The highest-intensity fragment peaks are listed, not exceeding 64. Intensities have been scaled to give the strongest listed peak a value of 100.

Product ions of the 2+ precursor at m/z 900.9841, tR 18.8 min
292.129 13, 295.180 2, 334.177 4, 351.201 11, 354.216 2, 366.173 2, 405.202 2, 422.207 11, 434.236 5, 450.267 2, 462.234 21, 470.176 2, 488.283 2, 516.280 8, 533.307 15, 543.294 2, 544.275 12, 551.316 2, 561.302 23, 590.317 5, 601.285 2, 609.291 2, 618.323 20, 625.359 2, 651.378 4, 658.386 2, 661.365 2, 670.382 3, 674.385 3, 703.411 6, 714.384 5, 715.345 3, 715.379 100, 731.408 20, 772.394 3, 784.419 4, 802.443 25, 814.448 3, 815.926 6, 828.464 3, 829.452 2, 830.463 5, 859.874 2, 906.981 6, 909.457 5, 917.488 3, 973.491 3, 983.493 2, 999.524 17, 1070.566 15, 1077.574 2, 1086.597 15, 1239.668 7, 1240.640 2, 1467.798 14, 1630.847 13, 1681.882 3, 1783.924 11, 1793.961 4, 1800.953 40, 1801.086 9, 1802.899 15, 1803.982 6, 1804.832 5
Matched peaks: y3 422.207, y6 715.379, y7 828.464, y9 999.524, y10 1070.566, y13++ 670.382, y14 1467.798, y15 1630.847, y15++ 815.926, b3 334.177, b4 462.234, b5 561.302, b6 618.323, b7 731.408, b8 802.443, b11 1086.597, y6-CH4SO 651.378, b5-H2O 543.294, b5-NH3 544.275, b7-NH3 714.384, a4 434.236, a5 533.307, a7 703.411, internal YQ 292.129
Top candidate: GLYQVGLAGNLPPVM[+15.9949]QK - almost certain, 99%
Modified residues: oxidation on M15
Chemical formula: C81H133N21O23S
Calculated mass: 1799.9604 Da
Precursor mass error: -3.7 ppm
Source protein: Amino acid permease-associated region (Amuc_0037, B2UL95)
Protein's organism: Akkermansia muciniphila
Neutral mass: 1799.954 Da
Residues whose order the peaks leave open: G1-L2, G9-N10, P12-V14, M15-K17

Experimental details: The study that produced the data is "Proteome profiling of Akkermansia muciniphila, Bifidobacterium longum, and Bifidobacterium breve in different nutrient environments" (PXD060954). The sample originates from Akkermansia muciniphila ATCC BAA-835. Protein cleavage by trypsin. The measurements were made on timsTOF Pro.